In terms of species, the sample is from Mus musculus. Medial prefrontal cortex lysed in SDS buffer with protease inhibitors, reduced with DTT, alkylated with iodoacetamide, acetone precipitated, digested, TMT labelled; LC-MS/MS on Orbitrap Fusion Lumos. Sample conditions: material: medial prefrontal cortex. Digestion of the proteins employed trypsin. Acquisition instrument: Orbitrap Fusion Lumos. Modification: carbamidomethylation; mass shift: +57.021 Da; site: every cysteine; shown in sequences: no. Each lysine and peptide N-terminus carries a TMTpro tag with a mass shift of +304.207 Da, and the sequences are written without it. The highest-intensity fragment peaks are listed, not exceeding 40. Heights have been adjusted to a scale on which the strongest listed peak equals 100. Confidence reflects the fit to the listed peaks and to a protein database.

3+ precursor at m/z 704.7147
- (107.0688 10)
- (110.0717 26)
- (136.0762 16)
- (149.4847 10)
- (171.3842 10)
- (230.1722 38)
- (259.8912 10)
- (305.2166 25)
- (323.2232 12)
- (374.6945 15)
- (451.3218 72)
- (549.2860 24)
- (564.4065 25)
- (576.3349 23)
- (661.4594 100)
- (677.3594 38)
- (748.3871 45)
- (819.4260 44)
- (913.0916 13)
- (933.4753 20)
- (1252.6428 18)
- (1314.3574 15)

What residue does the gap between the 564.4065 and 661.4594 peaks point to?
The separation is 97.0529, consistent with proline (P) at residue mass 97.0528.

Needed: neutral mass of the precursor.
First m/z − 1.00728, then × 3: 2111.122 Da.

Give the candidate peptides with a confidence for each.
EDQAANTSCGLPLK [99%]

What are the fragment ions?
ion	m/z
y3	661.4594
y1	451.3218
b4	748.3871
b5	819.4260
tag ion	305.2166
y2	564.4065
b2	549.2860

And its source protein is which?
HECT domain E3 ubiquitin protein ligase 4 (Hectd4, E9Q2E4), residues 509 to 522.

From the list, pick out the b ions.
b2, b4 and b5.

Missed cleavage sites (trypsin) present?
Missed cleavages: none.